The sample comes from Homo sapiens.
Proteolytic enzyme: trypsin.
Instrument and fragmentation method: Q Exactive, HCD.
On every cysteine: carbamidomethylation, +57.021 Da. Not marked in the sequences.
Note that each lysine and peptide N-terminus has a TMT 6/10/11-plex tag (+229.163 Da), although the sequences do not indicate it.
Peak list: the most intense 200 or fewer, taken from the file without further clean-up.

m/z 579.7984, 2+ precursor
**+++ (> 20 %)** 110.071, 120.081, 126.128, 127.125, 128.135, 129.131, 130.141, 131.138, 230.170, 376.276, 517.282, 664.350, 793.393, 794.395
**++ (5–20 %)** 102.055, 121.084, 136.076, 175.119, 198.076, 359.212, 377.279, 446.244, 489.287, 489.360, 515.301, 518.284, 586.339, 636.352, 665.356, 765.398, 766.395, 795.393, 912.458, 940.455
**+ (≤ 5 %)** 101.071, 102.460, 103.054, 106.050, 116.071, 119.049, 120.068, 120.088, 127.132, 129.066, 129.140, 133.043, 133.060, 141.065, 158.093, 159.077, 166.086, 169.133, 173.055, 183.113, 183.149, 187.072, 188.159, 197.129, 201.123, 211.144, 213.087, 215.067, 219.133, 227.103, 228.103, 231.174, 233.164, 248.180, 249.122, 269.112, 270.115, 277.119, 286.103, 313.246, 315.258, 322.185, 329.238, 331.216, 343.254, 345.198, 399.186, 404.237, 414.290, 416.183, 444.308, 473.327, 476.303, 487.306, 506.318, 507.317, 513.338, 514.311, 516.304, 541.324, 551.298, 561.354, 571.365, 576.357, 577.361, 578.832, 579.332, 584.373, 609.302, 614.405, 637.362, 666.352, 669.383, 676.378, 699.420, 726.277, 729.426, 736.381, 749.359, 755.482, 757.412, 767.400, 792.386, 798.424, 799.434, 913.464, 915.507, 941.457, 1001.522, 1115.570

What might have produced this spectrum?
ESAFEFLS, very strong, 99%

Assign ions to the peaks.
| m/z | ion |
|---|---|
| 102.055 | imm E |
| 106.050 | y1 |
| 120.081 | imm F |
| 121.084 | imm F isotope |
| 126.128 | reporter ion |
| 127.125 | reporter ion |
| 127.132 | reporter ion |
| 128.135 | reporter ion |
| 129.131 | reporter ion |
| 129.140 | reporter ion |
| 130.141 | reporter ion |
| 131.138 | reporter ion |
| 141.065 | int SA-H2O |
| 159.077 | int SA |
| 201.123 | y2-H2O |
| 219.133 | y2 |
| 230.170 | tag ion |
| 231.174 | tag ion isotope |
| 249.122 | int FE-CO |
| 277.119 | int FE |
| 331.216 | a1 |
| 359.212 | b1 |
| 446.244 | b2 |
| 489.287 | a3 |
| 517.282 | b3 |
| 518.284 | b3 isotope |
| 636.352 | a4 |
| 664.350 | b4 |
| 665.356 | b4 isotope |
| 765.398 | a5 |
| 766.395 | a5 isotope |
| 767.400 | a5 2nd isotope |
| 793.393 | b5 |
| 794.395 | b5 isotope |
| 795.393 | b5 2nd isotope |
| 940.455 | b6 |
| 941.457 | b6 isotope |

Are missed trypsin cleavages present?
None present.

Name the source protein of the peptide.
Malate dehydrogenase, cytoplasmic (MDH1, P40925), residues 325 to 332.